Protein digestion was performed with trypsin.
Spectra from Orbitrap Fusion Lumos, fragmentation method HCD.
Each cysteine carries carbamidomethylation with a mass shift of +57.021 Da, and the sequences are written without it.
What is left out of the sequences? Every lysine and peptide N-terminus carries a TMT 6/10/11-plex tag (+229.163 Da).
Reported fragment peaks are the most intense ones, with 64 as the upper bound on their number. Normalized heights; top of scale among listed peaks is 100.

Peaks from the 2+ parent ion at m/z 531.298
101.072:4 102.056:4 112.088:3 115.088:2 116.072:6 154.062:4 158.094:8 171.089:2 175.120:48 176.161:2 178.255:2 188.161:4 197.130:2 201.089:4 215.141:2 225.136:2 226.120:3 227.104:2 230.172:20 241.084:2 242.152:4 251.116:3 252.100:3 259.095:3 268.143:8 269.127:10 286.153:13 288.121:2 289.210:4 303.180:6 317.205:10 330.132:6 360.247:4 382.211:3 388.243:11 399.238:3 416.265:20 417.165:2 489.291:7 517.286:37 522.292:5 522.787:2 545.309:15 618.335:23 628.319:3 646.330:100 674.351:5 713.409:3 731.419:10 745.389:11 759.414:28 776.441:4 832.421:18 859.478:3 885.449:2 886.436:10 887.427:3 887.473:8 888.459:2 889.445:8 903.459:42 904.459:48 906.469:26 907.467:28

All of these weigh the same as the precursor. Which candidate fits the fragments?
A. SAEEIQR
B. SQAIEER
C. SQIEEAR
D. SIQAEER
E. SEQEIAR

SAEEIQR, labeled A.

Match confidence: 99%
Peak labels: 101.07 -> immonium Q, 102.06 -> immonium E, 112.09 -> immonium R-NH3, 158.09 -> y1-NH3, 175.12 -> y1, 201.09 -> internal-AE, 230.17 -> tag ion, 241.08 -> internal-EE-H2O, 242.15 -> internal-IQ, 259.10 -> internal-EE, 286.15 -> y2-NH3, 289.21 -> a1, 303.18 -> y2, 317.21 -> b1, 330.13 -> internal-AEE, 360.25 -> a2, 388.24 -> b2, 399.24 -> y3-NH3, 416.27 -> y3, 489.29 -> a3, 517.29 -> b3, 522.29 -> parent-H2O²⁺, 522.79 -> parent-NH3²⁺, 545.31 -> y4, 618.34 -> a4, 628.32 -> b4-H2O, 646.33 -> b4, 674.35 -> y5, 731.42 -> a5, 745.39 -> y6, 759.41 -> b5, 859.48 -> a6, 887.47 -> b6